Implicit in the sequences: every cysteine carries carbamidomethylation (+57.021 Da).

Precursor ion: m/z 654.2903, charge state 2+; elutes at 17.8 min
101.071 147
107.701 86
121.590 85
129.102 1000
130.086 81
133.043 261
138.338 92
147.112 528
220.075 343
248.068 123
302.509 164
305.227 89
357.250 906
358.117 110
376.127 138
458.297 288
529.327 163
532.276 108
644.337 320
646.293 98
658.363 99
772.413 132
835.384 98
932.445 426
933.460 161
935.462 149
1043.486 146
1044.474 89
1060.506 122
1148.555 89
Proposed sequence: CSQCNEATPIK [confident, 99%]
Bond coverage: 7 of 10
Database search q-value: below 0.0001
Protein: Phosphatidylinositol-4,5-bisphosphate 4-phosphatase (100120829, A0A7M7LQX8)
Protein positions: 81-91
Species: Nasonia vitripennis
Neutral mass: 1306.566 Da
Order not fixed by the main ion series: C1-S2, N5-E6, P9-I10
Labelled peaks: y1 147.112, y3 357.250, y4 458.297, y5 529.327, y7 772.413, y8 932.445, y9 1060.506, b2 248.068, b3 376.127, y1-H2O 129.102, y1-NH3 130.086, y9-NH3 1043.486, b3-H2O 358.117, a1 133.043, a2 220.075, immonium Q 101.071

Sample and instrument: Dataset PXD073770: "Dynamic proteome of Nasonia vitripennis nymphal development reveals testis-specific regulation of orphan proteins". Source species: Nasonia vitripennis. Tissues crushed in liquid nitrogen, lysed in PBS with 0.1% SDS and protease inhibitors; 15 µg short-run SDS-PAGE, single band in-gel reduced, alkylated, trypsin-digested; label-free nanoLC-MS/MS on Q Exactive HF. The enzyme used for digestion was trypsin. Instrument of acquisition: Q Exactive HF.